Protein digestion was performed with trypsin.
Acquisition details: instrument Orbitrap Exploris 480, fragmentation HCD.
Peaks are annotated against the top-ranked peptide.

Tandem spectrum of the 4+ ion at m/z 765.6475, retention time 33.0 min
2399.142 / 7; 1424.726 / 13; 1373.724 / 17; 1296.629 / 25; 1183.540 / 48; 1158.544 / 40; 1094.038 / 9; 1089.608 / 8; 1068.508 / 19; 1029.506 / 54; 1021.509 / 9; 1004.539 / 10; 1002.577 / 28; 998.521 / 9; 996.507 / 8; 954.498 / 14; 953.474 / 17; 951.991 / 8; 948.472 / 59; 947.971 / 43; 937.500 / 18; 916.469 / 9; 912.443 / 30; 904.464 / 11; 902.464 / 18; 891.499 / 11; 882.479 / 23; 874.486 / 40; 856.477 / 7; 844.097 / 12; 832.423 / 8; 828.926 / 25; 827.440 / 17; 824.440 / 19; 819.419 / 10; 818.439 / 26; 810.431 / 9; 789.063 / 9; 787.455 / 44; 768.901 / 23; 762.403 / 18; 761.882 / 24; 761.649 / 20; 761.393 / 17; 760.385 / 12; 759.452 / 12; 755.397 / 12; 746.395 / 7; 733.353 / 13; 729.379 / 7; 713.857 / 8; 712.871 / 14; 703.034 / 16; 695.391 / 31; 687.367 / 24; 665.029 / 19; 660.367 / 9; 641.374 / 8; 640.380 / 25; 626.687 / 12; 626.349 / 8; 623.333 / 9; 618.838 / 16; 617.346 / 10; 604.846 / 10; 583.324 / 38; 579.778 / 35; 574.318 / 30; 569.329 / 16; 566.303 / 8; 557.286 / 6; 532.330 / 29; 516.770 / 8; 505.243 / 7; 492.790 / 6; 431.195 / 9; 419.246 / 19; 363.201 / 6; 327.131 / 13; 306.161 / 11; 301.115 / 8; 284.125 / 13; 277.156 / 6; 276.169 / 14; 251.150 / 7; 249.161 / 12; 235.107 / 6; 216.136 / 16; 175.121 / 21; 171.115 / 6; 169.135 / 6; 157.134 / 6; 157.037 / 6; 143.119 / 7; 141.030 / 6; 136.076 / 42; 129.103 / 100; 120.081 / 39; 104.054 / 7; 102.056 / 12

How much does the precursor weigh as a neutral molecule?
It is 3058.561 Da, since (m/z − 1.00728) × 4 gives that value.

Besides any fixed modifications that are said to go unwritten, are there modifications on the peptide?
No, nothing to report.

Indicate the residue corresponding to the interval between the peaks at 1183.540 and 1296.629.
Spacing 113.089 -> leucine or isoleucine (L/I), residue mass 113.084.

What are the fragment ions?
175.121 y1 | 306.161 y2 | 419.246 y3 | 532.330 y4 | 695.391 y5 | 824.440 y6 | 953.474 y7 | 1068.508 y8 | 1183.540 y9 | 1296.629 y10 | 1424.726 y11 | 712.871 y11^2+ | 762.403 y12^2+ | 912.443 y15^2+ | 947.971 y16^2+ | 1029.506 y17^2+ | 729.379 y18^3+ | 640.380 b6 | 787.455 b7 | 874.486 b8 | 1002.577 b9 | 583.324 b10^2+ | 618.838 b11^2+ | 768.901 b14^2+ | 818.439 b15^2+ | 882.479 b16^2+ | 626.349 b17^3+ | 703.034 b19^3+ | 789.063 b21^3+ | 856.477 b8-18 | 492.790 b9-18^2+ | 574.318 b10-18^2+ | 760.385 b14-17^2+ | 129.103 a2 | 759.452 a7 | 761.393 p-17^4+ | 216.136 internal-SK | 235.107 internal-FS | 249.161 internal-YL-28 | 277.156 internal-YL | 301.115 internal-GNE | 102.056 E immonium | 104.054 M immonium | 120.081 F immonium | 136.076 Y immonium | 626.687 b17^3+ M+1 | 761.649 p-17^4+ M+1 | 948.472 y16^2+ M+1

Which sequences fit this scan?
VGDRVLFSKYAGNEVKIDDEEYLIMR (99%)

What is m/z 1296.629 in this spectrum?
The identity of the m/z 1296.629 peak is y10: the last 10 residues (IDDEEYLIMR), charge 1+.

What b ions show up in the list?
b6, b7, b8, b9, b10, b11, b14, b15, b16, b17, b19 and b21.

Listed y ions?
y1, y2, y3, y4, y5, y6, y7, y8, y9, y10, y11, y12, y15, y16, y17 and y18.

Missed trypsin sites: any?
3, namely after R4, K9 and K16.